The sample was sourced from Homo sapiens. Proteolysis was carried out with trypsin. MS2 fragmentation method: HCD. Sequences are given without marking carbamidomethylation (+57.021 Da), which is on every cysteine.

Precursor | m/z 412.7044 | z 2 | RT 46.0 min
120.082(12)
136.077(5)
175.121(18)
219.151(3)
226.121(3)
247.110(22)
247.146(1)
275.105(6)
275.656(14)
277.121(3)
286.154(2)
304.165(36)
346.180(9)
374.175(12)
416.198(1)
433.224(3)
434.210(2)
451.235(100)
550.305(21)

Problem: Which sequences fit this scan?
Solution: [Gln->pyro-Glu]-QYVFER (0.95)

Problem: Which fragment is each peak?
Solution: 120.082 = imm F, 136.077 = imm Y, 175.121 = y1, 219.151 = int VF-CO, 247.110 = a2, 247.146 = int VF, 275.105 = b2, 275.656 = y4++, 277.121 = int FE, 286.154 = y2-H2O, 304.165 = y2, 346.180 = a3, 374.175 = b3, 433.224 = y3-H2O, 434.210 = y3-NH3, 451.235 = y3, 550.305 = y4

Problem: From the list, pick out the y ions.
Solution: y1, y2, y3 and y4.